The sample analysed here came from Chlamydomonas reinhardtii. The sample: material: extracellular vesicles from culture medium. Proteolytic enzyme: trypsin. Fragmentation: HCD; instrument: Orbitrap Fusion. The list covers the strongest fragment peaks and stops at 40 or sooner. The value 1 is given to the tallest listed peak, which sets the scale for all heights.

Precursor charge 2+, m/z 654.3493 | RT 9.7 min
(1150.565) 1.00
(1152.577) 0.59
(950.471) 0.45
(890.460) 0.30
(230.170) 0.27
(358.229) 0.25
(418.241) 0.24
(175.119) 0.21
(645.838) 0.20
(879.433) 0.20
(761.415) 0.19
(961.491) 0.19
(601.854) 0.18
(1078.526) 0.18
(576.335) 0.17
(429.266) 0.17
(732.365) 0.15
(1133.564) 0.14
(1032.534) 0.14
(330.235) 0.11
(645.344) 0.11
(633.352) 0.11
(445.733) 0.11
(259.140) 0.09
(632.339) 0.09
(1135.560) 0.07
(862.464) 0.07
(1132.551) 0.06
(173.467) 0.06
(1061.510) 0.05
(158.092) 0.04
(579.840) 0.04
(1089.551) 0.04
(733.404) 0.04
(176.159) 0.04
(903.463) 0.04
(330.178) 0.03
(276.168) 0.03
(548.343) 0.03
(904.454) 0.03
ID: (+229.16)-QAFGQEAATR (almost certain, 99%)
Mods: a TMT 6/10/11-plex tag on the N-terminus; Elemental formula: C53[13C]4H91N16[15N]O18; Theoretical neutral mass: 1306.6833 Da; Protein match: Rubisco LSMT substrate-binding domain-containing protein (CHLRE_09g388500v5, A0A2K3DDP1); Protein positions: 516-525; Protein's organism: Chlamydomonas reinhardtii; Observed mass: 1306.684 Da; Order not shown by the fragments: none
Assigned peaks: 158.092 is y1-NH3, 175.119 is y1, 230.170 is whole tag, 259.140 is y2-NH3, 276.168 is y2, 330.178 is y3-NH3, 330.235 is a1, 358.229 is b1, 418.241 is y4, 429.266 is b2, 548.343 is a3, 576.335 is b3, 633.352 is b4, 645.344 is p-H2O^2+, 645.838 is p-NH3^2+, 732.365 is y7, 761.415 is b5, 862.464 is a6, 879.433 is y8, 890.460 is b6, 950.471 is y9, 961.491 is b7, 1032.534 is b8